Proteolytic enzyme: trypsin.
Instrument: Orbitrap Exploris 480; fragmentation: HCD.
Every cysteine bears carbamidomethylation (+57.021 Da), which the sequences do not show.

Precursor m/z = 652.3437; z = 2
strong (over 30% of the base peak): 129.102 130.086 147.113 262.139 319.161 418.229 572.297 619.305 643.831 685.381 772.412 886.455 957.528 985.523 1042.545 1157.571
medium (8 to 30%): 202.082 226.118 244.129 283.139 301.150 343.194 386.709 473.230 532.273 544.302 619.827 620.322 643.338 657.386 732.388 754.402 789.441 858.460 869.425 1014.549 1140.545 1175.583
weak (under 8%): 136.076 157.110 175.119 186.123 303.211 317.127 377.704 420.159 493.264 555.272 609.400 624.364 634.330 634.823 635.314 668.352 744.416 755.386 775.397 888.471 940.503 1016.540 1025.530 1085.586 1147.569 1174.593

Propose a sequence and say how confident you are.
RMGQVISNVGDK (near certain)

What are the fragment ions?
147.113 → y1
262.139 → y2
319.161 → y3
418.229 → y4
532.273 → y5
619.305 → y6
732.388 → y7
1016.540 → y10
1147.569 → y11
473.230 → b4
572.297 → b5
685.381 → b6
343.194 → b6^2+
772.412 → b7
386.709 → b7^2+
886.455 → b8
985.523 → b9
493.264 → b9^2+
1042.545 → b10
1157.571 → b11
129.102 → y1-18
130.086 → y1-17
244.129 → y2-18
301.150 → y3-18
555.272 → b5-17
668.352 → b6-17
754.402 → b7-18
755.386 → b7-17
377.704 → b7-18^2+
869.425 → b8-17
1140.545 → b11-17
544.302 → a5
657.386 → a6
744.416 → a7
858.460 → a8
957.528 → a9
1014.549 → a10
643.338 → precursor-18^2+
643.831 → precursor-17^2+
202.082 → int. SN
317.127 → int. MGQ

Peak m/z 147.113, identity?
That's y1 at m/z 147.113, in other words the last residue (K), charge 1+.

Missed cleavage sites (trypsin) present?
The peptide has 1, after R1.